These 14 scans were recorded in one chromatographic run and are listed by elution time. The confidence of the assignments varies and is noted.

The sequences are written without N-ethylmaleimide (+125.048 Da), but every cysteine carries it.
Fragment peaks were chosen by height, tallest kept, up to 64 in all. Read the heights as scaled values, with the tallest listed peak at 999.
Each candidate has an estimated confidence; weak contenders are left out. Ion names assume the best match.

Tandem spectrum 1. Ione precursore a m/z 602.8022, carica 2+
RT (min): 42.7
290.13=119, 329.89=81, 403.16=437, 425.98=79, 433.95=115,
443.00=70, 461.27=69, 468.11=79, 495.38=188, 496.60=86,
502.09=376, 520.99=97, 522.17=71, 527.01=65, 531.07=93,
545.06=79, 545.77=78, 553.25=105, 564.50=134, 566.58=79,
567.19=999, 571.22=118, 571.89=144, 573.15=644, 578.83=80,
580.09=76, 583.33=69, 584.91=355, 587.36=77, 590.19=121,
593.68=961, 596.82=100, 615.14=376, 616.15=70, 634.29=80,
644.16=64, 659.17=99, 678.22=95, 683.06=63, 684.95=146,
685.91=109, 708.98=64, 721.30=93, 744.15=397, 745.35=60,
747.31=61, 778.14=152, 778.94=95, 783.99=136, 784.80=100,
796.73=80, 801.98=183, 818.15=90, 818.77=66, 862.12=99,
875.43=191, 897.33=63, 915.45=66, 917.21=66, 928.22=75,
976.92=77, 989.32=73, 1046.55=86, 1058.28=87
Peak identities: [(290.13, "y2"), (329.89, "b4"), (403.16, "y3"), (443.00, "b5-H2O"), (495.38, "y8^2"), (502.09, "y4"), (573.15, "b6-NH3"), (590.19, "b6"), (593.68, "precursor-H2O^2"), (615.14, "y5"), (616.15, "y5 isotope"), (744.15, "y6"), (875.43, "y7"), (897.33, "b9-H2O"), (915.45, "b9"), (989.32, "y8"), (1046.55, "y9")]
Best match: GTGNMELVLDR
Probability correct: 0.99

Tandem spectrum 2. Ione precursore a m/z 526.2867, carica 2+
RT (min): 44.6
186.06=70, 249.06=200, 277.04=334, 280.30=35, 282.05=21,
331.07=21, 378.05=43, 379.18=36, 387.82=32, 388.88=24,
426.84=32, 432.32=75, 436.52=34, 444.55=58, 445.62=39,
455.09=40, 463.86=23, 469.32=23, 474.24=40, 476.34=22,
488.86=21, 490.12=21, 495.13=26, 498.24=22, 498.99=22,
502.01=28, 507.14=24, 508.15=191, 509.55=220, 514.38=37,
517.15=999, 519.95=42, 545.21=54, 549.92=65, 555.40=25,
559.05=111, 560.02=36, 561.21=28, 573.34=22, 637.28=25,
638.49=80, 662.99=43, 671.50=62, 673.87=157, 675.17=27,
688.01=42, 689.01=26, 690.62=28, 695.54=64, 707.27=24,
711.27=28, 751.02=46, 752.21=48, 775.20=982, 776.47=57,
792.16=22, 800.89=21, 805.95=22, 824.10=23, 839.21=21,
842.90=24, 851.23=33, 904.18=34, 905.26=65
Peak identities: [(249.06, "a2"), (277.04, "b2"), (331.07, "y3"), (378.05, "b3"), (507.14, "b4"), (517.15, "precursor-H2O^2"), (545.21, "y5"), (775.20, "y7"), (792.16, "b7"), (905.26, "b8")]
Best match: FETEITALK
Probability correct: 0.99

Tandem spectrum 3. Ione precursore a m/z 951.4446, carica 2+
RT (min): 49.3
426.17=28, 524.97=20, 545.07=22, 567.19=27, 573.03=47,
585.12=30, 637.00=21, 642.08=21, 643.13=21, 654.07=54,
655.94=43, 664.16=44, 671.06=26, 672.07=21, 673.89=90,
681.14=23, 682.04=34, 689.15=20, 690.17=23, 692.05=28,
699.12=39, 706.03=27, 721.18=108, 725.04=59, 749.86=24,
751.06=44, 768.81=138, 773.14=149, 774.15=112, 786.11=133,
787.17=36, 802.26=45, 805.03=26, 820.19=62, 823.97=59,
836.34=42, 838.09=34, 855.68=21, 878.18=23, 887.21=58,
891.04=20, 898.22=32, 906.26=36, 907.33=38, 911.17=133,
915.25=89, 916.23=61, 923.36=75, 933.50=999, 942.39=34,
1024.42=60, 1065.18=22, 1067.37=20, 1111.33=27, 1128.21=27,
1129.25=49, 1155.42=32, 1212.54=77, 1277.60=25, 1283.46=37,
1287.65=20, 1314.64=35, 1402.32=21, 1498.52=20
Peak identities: [(690.17, "b8"), (878.18, "b10"), (911.17, "y9"), (942.39, "precursor-H2O^2"), (1024.42, "y10"), (1155.42, "y11"), (1212.54, "y12"), (1283.46, "y13"), (1498.52, "y15")]
Best match: SSASASQAGMISGGYAELSK
Probability correct: 0.90

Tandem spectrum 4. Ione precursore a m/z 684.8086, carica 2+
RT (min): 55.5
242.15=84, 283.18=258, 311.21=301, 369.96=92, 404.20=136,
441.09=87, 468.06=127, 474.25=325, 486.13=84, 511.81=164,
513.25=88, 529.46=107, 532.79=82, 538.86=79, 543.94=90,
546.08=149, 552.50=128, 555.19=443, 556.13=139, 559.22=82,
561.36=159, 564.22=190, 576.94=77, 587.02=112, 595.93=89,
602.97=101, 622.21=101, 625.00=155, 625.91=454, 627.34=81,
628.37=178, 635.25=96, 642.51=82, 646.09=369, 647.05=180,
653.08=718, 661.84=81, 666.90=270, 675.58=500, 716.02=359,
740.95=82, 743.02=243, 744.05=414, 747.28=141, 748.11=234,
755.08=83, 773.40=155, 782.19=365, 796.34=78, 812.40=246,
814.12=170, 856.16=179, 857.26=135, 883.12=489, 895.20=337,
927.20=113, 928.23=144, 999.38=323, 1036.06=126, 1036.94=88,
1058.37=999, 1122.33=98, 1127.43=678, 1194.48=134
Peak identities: [(283.18, "a2"), (311.21, "b2"), (474.25, "b3"), (559.22, "a4"), (587.02, "b4"), (595.93, "y4"), (635.25, "y5-H2O"), (653.08, "y5"), (675.58, "precursor-H2O^2"), (716.02, "b5"), (755.08, "b6-H2O"), (773.40, "b6"), (782.19, "y6"), (895.20, "y7"), (1058.37, "y8"), (1194.48, "b9")]
Best match: YFYLEGYEER
Probability correct: 0.99

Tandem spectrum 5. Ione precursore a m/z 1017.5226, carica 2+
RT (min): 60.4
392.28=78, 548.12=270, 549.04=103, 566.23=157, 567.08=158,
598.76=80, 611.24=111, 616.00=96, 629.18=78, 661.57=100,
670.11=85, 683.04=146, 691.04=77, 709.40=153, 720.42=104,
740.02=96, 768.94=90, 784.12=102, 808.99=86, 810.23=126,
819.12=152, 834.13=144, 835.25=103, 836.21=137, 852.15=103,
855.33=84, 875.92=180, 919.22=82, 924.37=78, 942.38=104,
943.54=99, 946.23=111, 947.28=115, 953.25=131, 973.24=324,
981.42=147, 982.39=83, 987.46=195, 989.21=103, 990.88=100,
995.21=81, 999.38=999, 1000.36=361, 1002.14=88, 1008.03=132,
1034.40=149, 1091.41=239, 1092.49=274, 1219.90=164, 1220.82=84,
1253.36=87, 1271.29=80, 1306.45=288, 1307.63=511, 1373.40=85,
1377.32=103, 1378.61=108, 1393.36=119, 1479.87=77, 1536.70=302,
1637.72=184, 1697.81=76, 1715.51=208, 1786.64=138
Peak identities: [(392.28, "y4"), (661.57, "y14^2"), (720.42, "y8"), (947.28, "y10")]
Best match: VAADIENATTTLNGGTLGSTK
Probability correct: 0.75

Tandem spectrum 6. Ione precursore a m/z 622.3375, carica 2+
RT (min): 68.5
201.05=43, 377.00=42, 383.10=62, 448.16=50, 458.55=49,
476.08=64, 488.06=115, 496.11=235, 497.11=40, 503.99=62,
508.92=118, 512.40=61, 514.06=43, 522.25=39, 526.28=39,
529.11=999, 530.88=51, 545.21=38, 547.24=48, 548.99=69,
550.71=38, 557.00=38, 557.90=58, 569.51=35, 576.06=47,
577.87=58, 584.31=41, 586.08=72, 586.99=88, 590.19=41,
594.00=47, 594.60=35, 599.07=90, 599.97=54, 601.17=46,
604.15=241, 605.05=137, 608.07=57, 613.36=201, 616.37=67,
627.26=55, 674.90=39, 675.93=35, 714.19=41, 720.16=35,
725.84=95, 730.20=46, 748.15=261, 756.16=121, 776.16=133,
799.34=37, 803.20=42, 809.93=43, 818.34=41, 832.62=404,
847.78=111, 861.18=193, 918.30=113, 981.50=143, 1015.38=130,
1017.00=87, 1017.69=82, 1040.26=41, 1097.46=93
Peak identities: [(503.99, "y4"), (613.36, "precursor-H2O^2"), (627.26, "b5"), (803.20, "y6"), (918.30, "y7"), (1097.46, "b9")]
Best match: ILVDWINNEK
Probability correct: 0.90

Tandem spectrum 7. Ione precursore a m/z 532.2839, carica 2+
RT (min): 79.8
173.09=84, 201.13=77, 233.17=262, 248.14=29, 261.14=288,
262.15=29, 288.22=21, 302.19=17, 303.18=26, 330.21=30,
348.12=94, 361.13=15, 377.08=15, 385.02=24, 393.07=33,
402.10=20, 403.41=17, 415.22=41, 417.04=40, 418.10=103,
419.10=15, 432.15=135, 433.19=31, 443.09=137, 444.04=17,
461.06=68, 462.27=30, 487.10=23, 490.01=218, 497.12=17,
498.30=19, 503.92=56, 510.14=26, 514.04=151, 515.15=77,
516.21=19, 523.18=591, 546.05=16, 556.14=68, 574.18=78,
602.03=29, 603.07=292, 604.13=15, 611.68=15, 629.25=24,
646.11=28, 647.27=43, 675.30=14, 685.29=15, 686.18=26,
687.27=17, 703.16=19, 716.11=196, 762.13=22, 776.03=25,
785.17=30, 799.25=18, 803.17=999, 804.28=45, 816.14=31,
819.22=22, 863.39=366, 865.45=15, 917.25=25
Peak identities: [(261.14, "b2"), (348.12, "b3"), (402.10, "y6^2"), (443.09, "b4-H2O"), (444.04, "b4-H2O isotope"), (461.06, "b4"), (490.01, "y3"), (523.18, "precursor-H2O^2"), (556.14, "b5-H2O"), (574.18, "b5"), (603.07, "y4"), (604.13, "y4 isotope"), (716.11, "y5"), (803.17, "y6"), (804.28, "y6 isotope")]
Best match: FLSILCSR
Probability correct: 0.98

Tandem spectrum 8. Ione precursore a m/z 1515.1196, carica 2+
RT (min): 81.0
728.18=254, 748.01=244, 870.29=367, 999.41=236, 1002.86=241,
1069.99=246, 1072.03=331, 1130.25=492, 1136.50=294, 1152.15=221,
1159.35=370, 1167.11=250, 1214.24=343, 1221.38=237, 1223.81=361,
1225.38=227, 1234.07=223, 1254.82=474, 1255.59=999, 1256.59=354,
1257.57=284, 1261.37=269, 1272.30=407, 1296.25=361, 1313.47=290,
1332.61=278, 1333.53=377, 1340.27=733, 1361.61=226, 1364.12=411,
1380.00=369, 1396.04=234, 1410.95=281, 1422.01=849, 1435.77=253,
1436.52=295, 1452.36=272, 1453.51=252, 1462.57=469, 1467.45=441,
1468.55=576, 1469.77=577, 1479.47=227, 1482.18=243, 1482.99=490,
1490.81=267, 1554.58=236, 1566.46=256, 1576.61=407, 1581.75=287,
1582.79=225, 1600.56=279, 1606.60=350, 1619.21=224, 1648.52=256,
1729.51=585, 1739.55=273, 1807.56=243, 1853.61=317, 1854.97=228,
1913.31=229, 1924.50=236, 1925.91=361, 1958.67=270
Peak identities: [(728.18, "y6"), (748.01, "b7"), (870.29, "y8"), (999.41, "y9"), (1159.35, "b11-NH3"), (1214.24, "y12"), (1272.30, "b12-H2O"), (1361.61, "y13"), (1422.01, "y26^2"), (1436.52, "b13-NH3"), (1462.57, "y14"), (1479.47, "y27^2"), (1576.61, "y15"), (1739.55, "y16"), (1853.61, "y17")]
Best match: ADYPEGDGNWANYNTFGSAEAATSDDYK
Probability correct: 0.99

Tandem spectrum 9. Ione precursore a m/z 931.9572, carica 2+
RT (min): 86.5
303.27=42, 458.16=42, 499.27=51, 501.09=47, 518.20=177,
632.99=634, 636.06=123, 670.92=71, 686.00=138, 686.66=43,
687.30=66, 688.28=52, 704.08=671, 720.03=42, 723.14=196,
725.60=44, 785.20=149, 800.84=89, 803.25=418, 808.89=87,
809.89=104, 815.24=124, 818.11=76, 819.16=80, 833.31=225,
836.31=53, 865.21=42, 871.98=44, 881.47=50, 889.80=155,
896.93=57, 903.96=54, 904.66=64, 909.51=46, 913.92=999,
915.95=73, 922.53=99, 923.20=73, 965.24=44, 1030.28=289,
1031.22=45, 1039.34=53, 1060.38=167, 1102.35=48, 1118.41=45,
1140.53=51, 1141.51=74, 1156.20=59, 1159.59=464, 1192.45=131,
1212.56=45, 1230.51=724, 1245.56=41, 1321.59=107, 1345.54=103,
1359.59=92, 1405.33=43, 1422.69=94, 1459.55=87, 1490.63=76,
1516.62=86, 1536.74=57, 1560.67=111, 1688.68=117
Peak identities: [(636.06, "y6"), (723.14, "y7"), (836.31, "y8"), (881.47, "b7-H2O"), (1140.53, "b9"), (1192.45, "y10"), (1321.59, "y11"), (1422.69, "y12"), (1516.62, "b13"), (1536.74, "y13"), (1688.68, "b15")]
Best match: INVNTECQLSFAAATR
Probability correct: 0.90

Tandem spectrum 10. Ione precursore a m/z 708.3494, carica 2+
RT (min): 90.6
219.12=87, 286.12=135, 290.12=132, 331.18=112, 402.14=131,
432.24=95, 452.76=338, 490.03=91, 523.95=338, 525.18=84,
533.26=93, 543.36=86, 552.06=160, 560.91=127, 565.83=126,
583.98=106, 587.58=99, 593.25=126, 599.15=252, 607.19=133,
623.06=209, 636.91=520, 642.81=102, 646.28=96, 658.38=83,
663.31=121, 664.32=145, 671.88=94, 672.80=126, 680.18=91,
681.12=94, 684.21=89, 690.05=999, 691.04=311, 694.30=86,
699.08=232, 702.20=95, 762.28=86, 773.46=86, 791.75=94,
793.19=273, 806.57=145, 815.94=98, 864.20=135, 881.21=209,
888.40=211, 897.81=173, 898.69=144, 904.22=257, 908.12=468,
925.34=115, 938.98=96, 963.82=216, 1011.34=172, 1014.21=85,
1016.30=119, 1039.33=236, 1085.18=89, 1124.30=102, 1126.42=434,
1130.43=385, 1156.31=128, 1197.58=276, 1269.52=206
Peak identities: [(290.12, "y2"), (552.06, "y4 or b4"), (623.06, "y5 or b5"), (694.30, "b6"), (699.08, "precursor-H2O^2"), (793.19, "y7"), (864.20, "y8"), (1011.34, "y9 or b9"), (1124.30, "y10"), (1126.42, "b10")]
Best match: YQIFAAVAFDDR
Probability correct: 0.90

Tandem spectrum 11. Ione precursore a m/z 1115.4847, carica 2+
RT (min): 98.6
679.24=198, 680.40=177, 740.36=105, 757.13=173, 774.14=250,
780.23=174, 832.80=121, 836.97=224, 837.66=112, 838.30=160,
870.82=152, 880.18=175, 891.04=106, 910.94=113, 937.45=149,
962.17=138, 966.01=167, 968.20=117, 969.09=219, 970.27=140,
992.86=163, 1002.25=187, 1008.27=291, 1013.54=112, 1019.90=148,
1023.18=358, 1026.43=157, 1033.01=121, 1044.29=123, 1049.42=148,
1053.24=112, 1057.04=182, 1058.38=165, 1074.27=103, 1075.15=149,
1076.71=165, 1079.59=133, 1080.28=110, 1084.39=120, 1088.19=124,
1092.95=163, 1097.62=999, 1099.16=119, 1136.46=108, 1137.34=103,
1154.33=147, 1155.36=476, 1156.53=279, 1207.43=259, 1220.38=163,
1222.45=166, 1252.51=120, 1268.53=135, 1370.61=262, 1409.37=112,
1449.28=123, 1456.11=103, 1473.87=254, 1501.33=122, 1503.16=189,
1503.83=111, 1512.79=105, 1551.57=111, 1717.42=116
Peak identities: [(757.13, "y6-NH3"), (774.14, "y6"), (937.45, "y7"), (1002.25, "y17^2"), (1008.27, "y8"), (1023.18, "b9"), (1136.46, "y9"), (1207.43, "y10"), (1222.45, "b11"), (1370.61, "y11"), (1501.33, "y12"), (1717.42, "y14")]
Best match: IIGDNTDMYAQAYFDYDSK
Probability correct: 0.99

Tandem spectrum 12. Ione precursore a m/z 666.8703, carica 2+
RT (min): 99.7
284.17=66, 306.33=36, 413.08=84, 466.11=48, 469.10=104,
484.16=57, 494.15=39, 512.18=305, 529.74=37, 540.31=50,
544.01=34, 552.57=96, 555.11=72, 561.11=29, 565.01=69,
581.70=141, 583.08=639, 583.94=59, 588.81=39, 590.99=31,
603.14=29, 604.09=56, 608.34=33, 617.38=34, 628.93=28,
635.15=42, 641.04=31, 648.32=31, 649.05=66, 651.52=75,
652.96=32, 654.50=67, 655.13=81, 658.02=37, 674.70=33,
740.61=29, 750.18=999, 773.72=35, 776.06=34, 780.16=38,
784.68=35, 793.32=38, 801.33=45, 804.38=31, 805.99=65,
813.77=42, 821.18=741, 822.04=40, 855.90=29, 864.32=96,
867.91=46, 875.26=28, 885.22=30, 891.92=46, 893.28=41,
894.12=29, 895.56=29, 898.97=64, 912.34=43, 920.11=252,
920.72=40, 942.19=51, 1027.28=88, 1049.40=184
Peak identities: [(413.08, "b4"), (469.10, "y3"), (484.16, "a5"), (494.15, "b5-H2O"), (512.18, "b5"), (581.70, "y10^2"), (583.08, "b6"), (583.94, "b6 isotope"), (635.15, "y5-H2O"), (750.18, "y6"), (793.32, "b8"), (821.18, "y7"), (822.04, "y7 isotope"), (864.32, "b9"), (920.11, "y8"), (1027.28, "b10"), (1049.40, "y9")]
Best match: GLIEVAPLAYMR
Probability correct: 0.99

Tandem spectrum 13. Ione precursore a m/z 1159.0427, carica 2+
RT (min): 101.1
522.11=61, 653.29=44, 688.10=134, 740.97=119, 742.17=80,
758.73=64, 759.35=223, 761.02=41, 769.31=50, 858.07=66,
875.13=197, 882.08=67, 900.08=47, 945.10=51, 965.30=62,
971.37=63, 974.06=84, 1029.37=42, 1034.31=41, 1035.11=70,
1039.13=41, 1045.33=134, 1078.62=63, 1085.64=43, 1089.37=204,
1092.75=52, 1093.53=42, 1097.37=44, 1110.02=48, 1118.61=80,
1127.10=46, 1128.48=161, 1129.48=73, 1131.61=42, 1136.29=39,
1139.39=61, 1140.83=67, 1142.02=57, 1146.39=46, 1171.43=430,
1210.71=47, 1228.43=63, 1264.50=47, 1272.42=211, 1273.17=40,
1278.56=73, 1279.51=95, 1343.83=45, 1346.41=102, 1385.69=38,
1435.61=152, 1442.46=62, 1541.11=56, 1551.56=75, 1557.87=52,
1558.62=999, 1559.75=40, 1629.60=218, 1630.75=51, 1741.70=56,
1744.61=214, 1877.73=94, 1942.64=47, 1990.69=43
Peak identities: [(759.35, "y7"), (1045.33, "b9"), (1118.61, "a10"), (1128.48, "b10-H2O"), (1129.48, "b10-H2O isotope"), (1146.39, "b10"), (1171.43, "y11"), (1272.42, "y12"), (1435.61, "y13"), (1558.62, "b14"), (1559.75, "b14 isotope"), (1877.73, "y16"), (1990.69, "y17")]
Best match: VAGVICDVYTPEGEPFAGDPR
Probability correct: 0.90

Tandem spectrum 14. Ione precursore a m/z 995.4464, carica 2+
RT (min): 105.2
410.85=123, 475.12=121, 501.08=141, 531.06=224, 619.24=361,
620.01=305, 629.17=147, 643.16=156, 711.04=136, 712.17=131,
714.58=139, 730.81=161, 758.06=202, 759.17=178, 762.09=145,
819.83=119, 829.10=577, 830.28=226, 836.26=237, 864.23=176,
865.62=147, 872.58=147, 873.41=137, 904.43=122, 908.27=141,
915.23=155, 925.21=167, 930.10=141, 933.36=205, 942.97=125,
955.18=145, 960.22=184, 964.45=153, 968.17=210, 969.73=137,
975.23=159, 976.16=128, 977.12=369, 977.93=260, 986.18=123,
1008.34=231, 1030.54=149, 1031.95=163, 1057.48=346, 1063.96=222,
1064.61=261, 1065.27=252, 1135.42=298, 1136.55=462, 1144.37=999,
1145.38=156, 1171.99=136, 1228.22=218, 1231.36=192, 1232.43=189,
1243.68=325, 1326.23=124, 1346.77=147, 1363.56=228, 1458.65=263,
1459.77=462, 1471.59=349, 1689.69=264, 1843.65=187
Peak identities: [(501.08, "b4-H2O"), (829.10, "y8 or b6-NH3"), (915.23, "b7-H2O"), (933.36, "b7"), (986.18, "precursor-H2O^2"), (1057.48, "y9"), (1144.37, "y10"), (1145.38, "y10 isotope"), (1243.68, "y11"), (1471.59, "y12"), (1689.69, "y14"), (1843.65, "b15")]
Best match: WNSMCVSCGNDIALVK
Probability correct: 0.90

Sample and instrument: Protease used: trypsin. The fragmentation method was CID, and the measurements were made on Orbitrap Fusion Lumos. The fragment scans are low resolution (about ±0.5 m/z).